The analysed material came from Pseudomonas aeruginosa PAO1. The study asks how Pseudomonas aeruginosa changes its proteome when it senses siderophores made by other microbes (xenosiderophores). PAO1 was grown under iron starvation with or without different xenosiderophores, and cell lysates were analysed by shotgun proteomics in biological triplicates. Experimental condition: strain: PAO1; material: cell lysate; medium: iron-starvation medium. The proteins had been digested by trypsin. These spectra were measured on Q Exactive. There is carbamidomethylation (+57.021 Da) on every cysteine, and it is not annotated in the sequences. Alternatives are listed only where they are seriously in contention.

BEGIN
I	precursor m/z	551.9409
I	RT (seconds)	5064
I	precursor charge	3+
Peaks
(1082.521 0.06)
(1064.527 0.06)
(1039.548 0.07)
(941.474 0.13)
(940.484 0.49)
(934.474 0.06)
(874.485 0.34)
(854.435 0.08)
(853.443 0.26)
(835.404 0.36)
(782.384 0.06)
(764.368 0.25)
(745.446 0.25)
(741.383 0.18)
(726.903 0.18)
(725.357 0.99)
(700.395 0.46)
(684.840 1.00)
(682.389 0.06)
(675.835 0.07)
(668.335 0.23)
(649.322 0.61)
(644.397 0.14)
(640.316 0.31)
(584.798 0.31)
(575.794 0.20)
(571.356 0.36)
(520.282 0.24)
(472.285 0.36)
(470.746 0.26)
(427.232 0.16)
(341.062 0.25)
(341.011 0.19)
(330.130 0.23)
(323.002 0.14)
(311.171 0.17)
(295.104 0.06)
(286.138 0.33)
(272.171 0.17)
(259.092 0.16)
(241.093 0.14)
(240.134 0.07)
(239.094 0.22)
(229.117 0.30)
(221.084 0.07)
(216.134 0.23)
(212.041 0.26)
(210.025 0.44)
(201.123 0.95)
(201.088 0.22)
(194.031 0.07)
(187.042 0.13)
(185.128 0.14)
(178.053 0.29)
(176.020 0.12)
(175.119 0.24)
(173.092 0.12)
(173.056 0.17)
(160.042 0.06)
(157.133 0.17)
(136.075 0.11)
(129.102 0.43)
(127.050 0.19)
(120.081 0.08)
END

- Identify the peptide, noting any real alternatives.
  GDLAEEVSKGGSTFTR
Confidence: high, 99%
Other contenders: nothing close

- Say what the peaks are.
  175.119 is y1 | 668.335 is y6 | 725.357 is y7 | 853.443 is y8 | 427.232 is y8^2 | 940.484 is y9 | 470.746 is y9^2 | 1039.548 is y10 | 520.282 is y10^2 | 584.798 is y11^2 | 649.322 is y12^2 | 684.840 is y13^2 | 741.383 is y14^2 | 173.056 is b2 | 286.138 is b3 | 575.794 is y11-H2O^2 | 640.316 is y12-H2O^2 | 675.835 is y13-H2O^2 | 330.130 is internal-AEE | 120.081 is F immonium
Probable second peptide in the scan: EAGVRPGDAVEVSLPR/3 at m/z 551.30, with 201.088 is b2 | 272.171 is y2 | 472.285 is y4 | 571.356 is y5 | 700.395 is y6 | 782.384 is b8